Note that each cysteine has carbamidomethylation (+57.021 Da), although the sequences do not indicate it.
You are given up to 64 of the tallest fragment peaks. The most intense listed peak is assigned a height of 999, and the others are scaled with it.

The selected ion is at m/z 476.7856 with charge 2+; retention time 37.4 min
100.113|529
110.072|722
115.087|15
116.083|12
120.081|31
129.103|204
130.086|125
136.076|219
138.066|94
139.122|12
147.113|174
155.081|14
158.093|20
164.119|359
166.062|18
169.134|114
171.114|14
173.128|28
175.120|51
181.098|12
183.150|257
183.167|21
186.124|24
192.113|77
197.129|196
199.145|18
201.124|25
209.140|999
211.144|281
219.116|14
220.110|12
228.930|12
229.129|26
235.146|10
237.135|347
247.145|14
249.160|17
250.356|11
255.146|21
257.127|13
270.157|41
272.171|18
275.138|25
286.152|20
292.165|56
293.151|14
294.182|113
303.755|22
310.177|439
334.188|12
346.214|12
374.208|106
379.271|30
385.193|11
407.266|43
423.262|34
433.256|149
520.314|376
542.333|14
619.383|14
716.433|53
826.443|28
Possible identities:
- HVPVPIYK (confidence 0.99)
Modified residues: none | Formula: C47H73N11O10 | Monoisotopic mass: 951.5542 Da | Error: +2.6 ppm | Matched intensity: 74% | Bonds covered: 6 of 7 | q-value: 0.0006 | From protein: MIP13653p (Dmel\CG14752, A1Z7G2) | Residues: 57-64 | Measured neutral mass: 951.557 Da | Residues the ladder does not order: H1-V2
Assignments: 147.11 (y1), 310.18 (y2), 423.26 (y3), 520.31 (y4), 619.38 (y5), 716.43 (y6), 237.14 (b2), 334.19 (b3), 433.26 (b4), 129.10 (y1-H2O), 130.09 (y1-NH3), 292.17 (y2-H2O), 293.15 (y2-NH3), 209.14 (a2), 169.13 (internal VP-CO), 183.15 (internal PI-CO), 197.13 (internal VP), 211.14 (internal PI), 294.18 (internal PVP), 374.21 (internal PIY), 407.27 (internal PVPI), 110.07 (imm H), 136.08 (imm Y)

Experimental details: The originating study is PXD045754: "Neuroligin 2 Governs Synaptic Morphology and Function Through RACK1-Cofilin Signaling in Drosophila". Sample source (organism): Drosophila melanogaster. Recorded for this sample: extract: affinity pull-down. Proteins were digested with trypsin. Fragmentation: HCD; instrument: Q Exactive.